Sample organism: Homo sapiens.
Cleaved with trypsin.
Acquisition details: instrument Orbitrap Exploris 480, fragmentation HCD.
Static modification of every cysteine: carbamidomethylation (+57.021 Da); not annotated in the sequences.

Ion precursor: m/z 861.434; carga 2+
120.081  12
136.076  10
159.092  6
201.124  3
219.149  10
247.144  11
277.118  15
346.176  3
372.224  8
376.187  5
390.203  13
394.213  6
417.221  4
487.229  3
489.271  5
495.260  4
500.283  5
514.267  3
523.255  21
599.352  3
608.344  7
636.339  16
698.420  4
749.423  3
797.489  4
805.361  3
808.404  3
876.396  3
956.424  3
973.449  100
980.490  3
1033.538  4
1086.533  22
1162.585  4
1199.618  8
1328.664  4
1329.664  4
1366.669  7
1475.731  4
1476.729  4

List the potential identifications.
  FVFEIIPASWDQNR [very strong, 99%]

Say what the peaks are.
120.081  immonium F
159.092  immonium W
219.149  a2
247.144  b2
277.118  internal FE
376.187  internal VFE
390.203  internal FEI
394.213  b3
417.221  y3
487.229  y8²⁺
489.271  internal VFEI
495.260  a4
523.255  b4
608.344  a5
636.339  b5
749.423  b6
805.361  y6
876.396  y7
956.424  y8-NH3
973.449  y8
1086.533  y9
1199.618  y10
1328.664  y11
1329.664  y11 13C
1475.731  y12
1476.729  y12 13C
Probable co-eluting peptide: EVQGFESATFLGYFK (2+, m/z 861.92): y4 514.267, y9 1033.538, y10 1162.585, y12 1366.669